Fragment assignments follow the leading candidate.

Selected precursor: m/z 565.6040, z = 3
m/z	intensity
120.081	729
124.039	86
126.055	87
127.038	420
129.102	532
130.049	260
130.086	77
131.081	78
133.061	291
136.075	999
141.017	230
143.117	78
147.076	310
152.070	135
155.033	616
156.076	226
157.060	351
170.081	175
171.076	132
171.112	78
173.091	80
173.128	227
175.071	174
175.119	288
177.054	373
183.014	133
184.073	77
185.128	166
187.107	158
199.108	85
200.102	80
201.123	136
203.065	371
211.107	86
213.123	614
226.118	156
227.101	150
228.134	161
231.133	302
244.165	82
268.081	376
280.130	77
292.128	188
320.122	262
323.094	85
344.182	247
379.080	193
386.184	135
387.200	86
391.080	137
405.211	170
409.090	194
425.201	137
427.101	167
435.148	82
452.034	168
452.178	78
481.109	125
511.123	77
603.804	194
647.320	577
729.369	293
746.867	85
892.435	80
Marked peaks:
136.075: imm(Y)
175.071: a2+
175.119: y1+
203.065: b2+
386.184: y3-NH3+
603.804: y10++
647.320: y11++
729.369: y6+
746.867: y13++
892.435: y7+
Likeliest peptide: SDAQSGTRYPQTPMR, moderate

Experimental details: Biological source: Aspergillus niger. Colony section proteins digested with trypsin; peptides analysed by LC-MS/MS on a Q Exactive. The peptides result from digestion with trypsin. Run on Q Exactive.